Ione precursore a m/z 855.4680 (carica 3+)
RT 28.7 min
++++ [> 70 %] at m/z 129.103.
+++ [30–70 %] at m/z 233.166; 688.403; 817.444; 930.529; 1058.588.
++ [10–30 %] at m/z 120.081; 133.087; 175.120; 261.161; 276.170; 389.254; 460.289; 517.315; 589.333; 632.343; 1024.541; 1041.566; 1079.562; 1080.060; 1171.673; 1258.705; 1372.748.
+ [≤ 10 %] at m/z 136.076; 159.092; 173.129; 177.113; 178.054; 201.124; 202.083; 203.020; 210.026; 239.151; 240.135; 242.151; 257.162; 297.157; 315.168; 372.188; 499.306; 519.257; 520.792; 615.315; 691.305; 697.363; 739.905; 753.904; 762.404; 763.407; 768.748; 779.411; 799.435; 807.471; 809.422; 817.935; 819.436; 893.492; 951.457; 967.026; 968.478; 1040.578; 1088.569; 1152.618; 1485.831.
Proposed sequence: LFKQDFGDKINSLQLEVEALTR (99%)
Chemical formula: C115H186N30O36; Monoisotopic mass: 2563.3646 Da; Backbone bonds with an ion: 19 of 21; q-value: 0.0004
What each peak is:
immonium F	120.081
internal SL-CO	173.129
y1	175.120
internal SL	201.124
internal NS	202.083
a2	233.166
internal LQ	242.151
internal KQ	257.162
b2	261.161
y2	276.170
internal INS-H2O	297.157
internal INS	315.168
internal KQD	372.188
b3	389.254
y4	460.289
b4-H2O	499.306
b4	517.315
internal FKQD	519.257
y9-H2O++	520.792
y5	589.333
b5-NH3	615.315
b5	632.343
y6	688.403
b12++	697.363
b13++	753.904
y20+++	768.748
b6	779.411
y7-H2O	799.435
y14++	807.471
b14-NH3++	809.422
y7	817.444
b14++	817.935
y16++	893.492
y8	930.529
b8	951.457
y17++	967.026
y18++	1024.541
y9-H2O	1040.578
y9-NH3	1041.566
y9	1058.588
b9	1079.562
b19-NH3++	1080.060
b19++	1088.569
y20++	1152.618
y10	1171.673
y11	1258.705
y12	1372.748
y13	1485.831

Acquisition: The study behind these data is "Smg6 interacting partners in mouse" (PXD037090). organism=Mus musculus. Conditions of this sample: material: testis lysate; treatment: immunoprecipitation with anti-SMG7. Protease: trypsin. Precursors were fragmented using HCD; instrument: LTQ Orbitrap Elite.